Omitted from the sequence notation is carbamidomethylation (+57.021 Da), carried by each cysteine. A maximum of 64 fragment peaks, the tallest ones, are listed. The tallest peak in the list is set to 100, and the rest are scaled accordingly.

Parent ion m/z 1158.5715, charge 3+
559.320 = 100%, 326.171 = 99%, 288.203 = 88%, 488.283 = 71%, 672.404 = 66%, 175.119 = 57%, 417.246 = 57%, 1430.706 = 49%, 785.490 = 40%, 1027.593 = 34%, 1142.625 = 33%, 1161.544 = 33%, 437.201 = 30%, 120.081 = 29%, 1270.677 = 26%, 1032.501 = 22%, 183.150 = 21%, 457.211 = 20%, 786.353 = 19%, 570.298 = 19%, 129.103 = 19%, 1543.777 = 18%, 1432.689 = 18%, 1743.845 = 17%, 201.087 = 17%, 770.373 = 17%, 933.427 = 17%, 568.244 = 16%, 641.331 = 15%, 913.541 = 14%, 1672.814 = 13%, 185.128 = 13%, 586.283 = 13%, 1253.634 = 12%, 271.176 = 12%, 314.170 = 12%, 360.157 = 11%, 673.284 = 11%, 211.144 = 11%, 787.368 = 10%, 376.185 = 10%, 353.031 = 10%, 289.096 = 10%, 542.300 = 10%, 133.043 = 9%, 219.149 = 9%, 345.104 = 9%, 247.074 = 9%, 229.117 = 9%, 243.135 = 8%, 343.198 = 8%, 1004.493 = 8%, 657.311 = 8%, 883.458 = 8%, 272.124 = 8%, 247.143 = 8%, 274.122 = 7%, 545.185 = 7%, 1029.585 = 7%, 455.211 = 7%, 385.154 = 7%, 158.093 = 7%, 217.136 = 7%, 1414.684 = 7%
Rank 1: IKDNDAEFVEPLDMLAELCQDNQLLAAELR
Match confidence: 98%
Alternative assignments: none in contention
Chemical formula: C149H241N39O52S2; Error: +2.1 ppm; Share of listed intensity explained: 81%; Bonds covered: 17 of 29; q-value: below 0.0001; From protein: Ferritin-like protein (PMI1804, B4EZH1); Protein's organism: Proteus mirabilis; Observed mass: 3472.693 Da; Order not shown by the fragments: I1-D5, A6-F8, P11-E17
Fragment matches:
- 120.081: F immonium
- 133.043: C(cam) immonium
- 158.093: y(1)-NH3
- 175.119: y(1)
- 183.150: internal-PL-CO
- 185.128: internal-LA
- 201.087: internal-AE
- 211.144: internal-PL
- 219.149: internal-FV-CO
- 229.117: internal-VE
- 243.135: internal-EL
- 247.074: internal-DM
- 247.143: internal-FV
- 271.176: y(2)-NH3
- 272.124: internal-AAE
- 274.122: internal-LC
- 288.203: y(2)
- 289.096: internal-CQ
- 314.170: internal-LAE
- 326.171: internal-VEP
- 345.104: internal-DND
- 360.157: internal-LDM
- 376.185: internal-EFV
- 417.246: y(3)
- 455.211: internal-EPLD
- 457.211: internal-PLDM
- 488.283: y(4)
- 542.300: y(5)-NH3
- 559.320: y(5)
- 570.298: internal-PLDML
- 586.283: b(5)
- 641.331: internal-PLDMLA
- 672.404: y(6)
- 785.490: y(7)
- 913.541: y(8)
- 933.427: b(8)
- 1027.593: y(9)
- 1032.501: b(9)
- 1142.625: y(10)
- 1161.544: b(10)
- 1270.677: y(11)
- 1430.706: y(12)
- 1543.777: y(13)

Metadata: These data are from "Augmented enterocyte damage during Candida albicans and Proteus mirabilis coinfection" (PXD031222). The study covers Candida albicans and Proteus mirabilis HI4320. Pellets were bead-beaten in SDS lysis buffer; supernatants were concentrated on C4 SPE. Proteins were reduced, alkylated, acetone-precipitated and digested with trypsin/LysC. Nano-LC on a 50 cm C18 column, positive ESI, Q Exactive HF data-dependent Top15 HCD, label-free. Recorded for this sample: strain: HI4320; medium: KBM cell culture medium; treatment: none (unconditioned medium); time: 5 h. The peptides result from digestion with trypsin. For these measurements the instrument was Q Exactive HF.